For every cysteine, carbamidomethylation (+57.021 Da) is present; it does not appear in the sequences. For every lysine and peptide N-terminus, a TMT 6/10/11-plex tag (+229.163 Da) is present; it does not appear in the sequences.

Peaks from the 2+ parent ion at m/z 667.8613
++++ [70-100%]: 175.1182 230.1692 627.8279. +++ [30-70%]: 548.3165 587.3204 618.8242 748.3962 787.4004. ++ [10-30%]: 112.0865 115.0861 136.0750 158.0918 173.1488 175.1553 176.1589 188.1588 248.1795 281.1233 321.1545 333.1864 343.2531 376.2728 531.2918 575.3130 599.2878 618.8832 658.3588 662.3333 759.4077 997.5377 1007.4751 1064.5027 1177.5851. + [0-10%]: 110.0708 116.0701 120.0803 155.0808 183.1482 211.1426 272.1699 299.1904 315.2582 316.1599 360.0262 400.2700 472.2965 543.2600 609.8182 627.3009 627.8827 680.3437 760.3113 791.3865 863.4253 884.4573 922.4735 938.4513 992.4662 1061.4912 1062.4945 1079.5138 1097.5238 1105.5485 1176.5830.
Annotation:
112.09 immonium R-NH3
136.08 immonium Y
158.09 y1-NH3
175.12 y1
230.17 whole tag
315.26 a1
321.15 y2-NH3
343.25 b1
472.30 b2
531.29 y4-NH3
548.32 y4
587.32 b3
658.36 b4
748.40 y6
759.41 a5
787.40 b5
863.43 y7
884.46 b6
992.47 y8
997.54 b7
Proposed peptide: LEDAEPLYR
Confidence: confident
Chemical formula: C57[13C]4H96N13[15N]O19
Precursor mass error: -0.0 ppm
Bond coverage: 8 of 8
Protein: Uncharacterized protein (CHLRE_12g495250v5, A0A2K3D212)
Residues: 564-572
Stretches of unproven order: none

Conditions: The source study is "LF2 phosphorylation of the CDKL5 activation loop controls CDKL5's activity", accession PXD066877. Sampled organism(s): Chlamydomonas reinhardtii. The sample: method: TMT 6-plex, Q Exactive Plus. The digesting enzyme was trypsin. The spectra were recorded with HCD fragmentation.